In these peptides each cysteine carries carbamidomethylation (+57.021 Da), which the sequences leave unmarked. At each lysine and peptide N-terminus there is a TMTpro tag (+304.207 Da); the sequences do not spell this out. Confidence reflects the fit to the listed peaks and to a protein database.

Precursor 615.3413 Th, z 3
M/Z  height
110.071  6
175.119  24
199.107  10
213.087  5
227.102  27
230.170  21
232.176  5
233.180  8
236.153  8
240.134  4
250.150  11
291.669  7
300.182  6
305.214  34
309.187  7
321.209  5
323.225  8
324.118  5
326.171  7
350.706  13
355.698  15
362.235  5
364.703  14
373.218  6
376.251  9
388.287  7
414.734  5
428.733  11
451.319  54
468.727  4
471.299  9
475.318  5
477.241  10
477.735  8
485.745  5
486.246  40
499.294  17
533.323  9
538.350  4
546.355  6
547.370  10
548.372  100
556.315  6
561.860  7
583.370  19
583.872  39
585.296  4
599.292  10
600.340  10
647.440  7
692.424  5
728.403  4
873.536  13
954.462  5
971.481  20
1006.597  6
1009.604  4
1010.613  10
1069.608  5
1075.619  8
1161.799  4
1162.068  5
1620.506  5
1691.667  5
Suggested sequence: GHTQQDPEVPK
Conf.: 99%
Modified residues: only the fixed ones; Formula: C68[13C]14H132N18[15N]4O25; Calculated mass: 1843.0085 Da; Mass error: -3.5 ppm; Intensity explained: 59%; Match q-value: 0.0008; From protein: Interferon-induced 35 kDa protein (IFI35, P80217); Residues: 54-64; Species: Homo sapiens; Neutral mass: 1843.002 Da; Residues the ladder does not order: P7-E8
Peak annotations: y1+ (451.319), y2+ (548.372), y3+ (647.440), y5+ (873.536), b1+ (362.235), b2+ (499.294), b2++ (250.150), b3+ (600.340), b4+ (728.403), b4++ (364.703), b5++ (428.733), b6+ (971.481), b6++ (486.246), b8++ (599.292), b3-H2O++ (291.669), b4-H2O++ (355.698), b6-NH3+ (954.462), b6-H2O++ (477.241), b6-NH3++ (477.735), a2+ (471.299), PE-CO internal (199.107), DP internal (213.087), PE internal (227.102), PEV internal (326.171), imm. H (110.071), intact tag (305.214)

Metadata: Organism: Homo sapiens. Protease: trypsin. The peptide ions were fragmented by HCD; the mass spectrometer was Orbitrap Exploris 480.